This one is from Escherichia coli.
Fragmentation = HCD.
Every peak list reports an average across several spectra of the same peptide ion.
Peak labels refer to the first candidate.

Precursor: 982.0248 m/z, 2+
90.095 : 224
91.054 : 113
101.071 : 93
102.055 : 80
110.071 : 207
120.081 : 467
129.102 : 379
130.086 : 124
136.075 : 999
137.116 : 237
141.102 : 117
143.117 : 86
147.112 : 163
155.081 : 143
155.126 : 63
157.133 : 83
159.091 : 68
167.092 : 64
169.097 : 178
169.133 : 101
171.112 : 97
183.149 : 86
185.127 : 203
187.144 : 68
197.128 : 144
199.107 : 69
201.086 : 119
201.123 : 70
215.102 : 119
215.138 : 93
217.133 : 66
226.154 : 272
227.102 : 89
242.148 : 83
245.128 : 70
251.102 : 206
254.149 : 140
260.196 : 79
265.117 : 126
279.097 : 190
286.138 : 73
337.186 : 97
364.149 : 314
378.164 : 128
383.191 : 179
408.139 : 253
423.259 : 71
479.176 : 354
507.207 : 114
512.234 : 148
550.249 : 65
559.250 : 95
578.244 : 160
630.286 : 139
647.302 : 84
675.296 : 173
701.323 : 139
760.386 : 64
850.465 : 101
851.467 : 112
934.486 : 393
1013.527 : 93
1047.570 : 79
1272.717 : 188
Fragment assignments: 147.112 = y1 | 260.196 = y2 | 423.259 = y3 | 934.486 = y8 | 1047.570 = y9 | 1272.717 = y11 | 215.102 = b2 | 378.164 = b3 | 507.207 = b4 | 578.244 = b5 | 129.102 = y1-H2O | 130.086 = y1-NH3 | 550.249 = a5 | 254.149 = int PGV | 286.138 = int GVE | 364.149 = int YEA | 383.191 = int PGVE | 408.139 = int DYE | 479.176 = int DYEA | 512.234 = int PGVEE | 675.296 = int PGVEEY | 102.055 = immonium E | 136.075 = immonium Y
Assignment: VDYEAIPKLPGVEEYIK [confident]
Calculated monoisotopic mass: 1962.0350 Da
Explained intensity: 48%
Bonds covered: 10 of 16
Species: Escherichia coli
Order taken from the database: V1-D2, P7-K8, P10-E14